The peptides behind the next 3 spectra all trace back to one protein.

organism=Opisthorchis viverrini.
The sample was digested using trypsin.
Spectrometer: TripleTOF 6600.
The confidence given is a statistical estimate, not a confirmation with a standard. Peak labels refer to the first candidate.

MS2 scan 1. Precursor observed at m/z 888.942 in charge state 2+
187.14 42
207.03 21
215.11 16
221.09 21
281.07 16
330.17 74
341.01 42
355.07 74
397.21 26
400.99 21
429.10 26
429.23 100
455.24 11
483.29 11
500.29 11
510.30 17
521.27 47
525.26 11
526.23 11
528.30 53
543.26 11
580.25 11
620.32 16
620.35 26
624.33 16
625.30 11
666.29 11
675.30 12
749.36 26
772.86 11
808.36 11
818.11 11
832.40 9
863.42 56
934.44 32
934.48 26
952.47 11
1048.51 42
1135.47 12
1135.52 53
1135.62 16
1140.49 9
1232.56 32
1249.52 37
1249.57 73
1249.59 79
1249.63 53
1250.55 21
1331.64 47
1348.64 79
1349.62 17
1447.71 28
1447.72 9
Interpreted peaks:
a2+: 187.14
b3+: 330.17
b4+: 429.23
y5+: 521.27
b5+: 528.30
b6-H2O+: 624.33
y12++: 625.30
y15-H2O++: 772.86
y8+: 863.42
y9+: 934.44
y10+: 1048.51
y11+: 1135.52
y12-NH3+: 1232.56
y12+: 1249.57
y13-NH3+: 1331.64
y13+: 1348.64
y14+: 1447.71
Suggested sequence: TIDVVNSNANEVTSSAR
Match confidence: 99%
Not ruled out: none close

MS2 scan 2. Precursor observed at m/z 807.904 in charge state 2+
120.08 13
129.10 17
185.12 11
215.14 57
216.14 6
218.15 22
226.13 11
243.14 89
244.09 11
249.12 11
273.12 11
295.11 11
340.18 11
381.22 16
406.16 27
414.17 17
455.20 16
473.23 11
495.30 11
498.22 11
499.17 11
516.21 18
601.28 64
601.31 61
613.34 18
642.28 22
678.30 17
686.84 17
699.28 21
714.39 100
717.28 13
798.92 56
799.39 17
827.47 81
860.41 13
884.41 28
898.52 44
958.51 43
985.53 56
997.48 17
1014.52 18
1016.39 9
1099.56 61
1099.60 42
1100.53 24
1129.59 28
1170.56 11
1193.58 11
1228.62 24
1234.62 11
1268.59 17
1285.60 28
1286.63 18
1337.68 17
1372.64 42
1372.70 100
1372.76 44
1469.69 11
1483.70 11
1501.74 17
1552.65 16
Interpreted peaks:
y1-H2O+: 129.10
y2+: 218.15
b2+: 243.14
int. EN: 244.09
int. NSA: 273.12
y3+: 381.22
b5-H2O+: 498.22
y5+: 601.31
y13++: 686.84
y6+: 714.39
precursor-NH3++: 799.39
y7+: 827.47
b9-NH3+: 884.41
y9+: 985.53
b10-NH3+: 997.48
b10+: 1014.52
y10+: 1099.56
y11+: 1228.62
y13+: 1372.70
y14-H2O+: 1483.70
y14+: 1501.74
Suggested sequence: LESGENSALIGYYAK
Match confidence: 99%
Not ruled out: none close

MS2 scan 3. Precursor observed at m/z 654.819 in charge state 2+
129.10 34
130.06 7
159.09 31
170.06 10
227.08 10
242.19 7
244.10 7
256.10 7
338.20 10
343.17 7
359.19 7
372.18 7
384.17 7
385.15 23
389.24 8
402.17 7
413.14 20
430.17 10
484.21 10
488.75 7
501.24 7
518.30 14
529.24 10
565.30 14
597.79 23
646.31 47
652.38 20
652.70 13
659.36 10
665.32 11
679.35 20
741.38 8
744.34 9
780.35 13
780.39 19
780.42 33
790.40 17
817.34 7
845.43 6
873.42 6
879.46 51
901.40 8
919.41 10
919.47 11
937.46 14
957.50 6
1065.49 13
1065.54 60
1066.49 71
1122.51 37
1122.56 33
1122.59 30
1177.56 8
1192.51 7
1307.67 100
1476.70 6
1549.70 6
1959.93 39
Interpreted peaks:
imm. W: 159.09
b4+: 430.17
b5+: 529.24
precursor-NH3++: 646.31
y5+: 679.35
b7+: 744.34
y6+: 780.39
y7+: 879.46
y9+: 1065.54
y10+: 1122.56
Suggested sequence: WGGEVTNNIYR
Match confidence: 99%
Not ruled out: none close

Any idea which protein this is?
Peptidase M60 domain-containing protein (X801_01847, A0A1S8X6G5).

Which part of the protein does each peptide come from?
LESGENSALIGYYAK (307-321), TIDVVNSNANEVTSSAR (613-629), WGGEVTNNIYR (713-723).

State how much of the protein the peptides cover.
43 of the 884 residues, or 5%.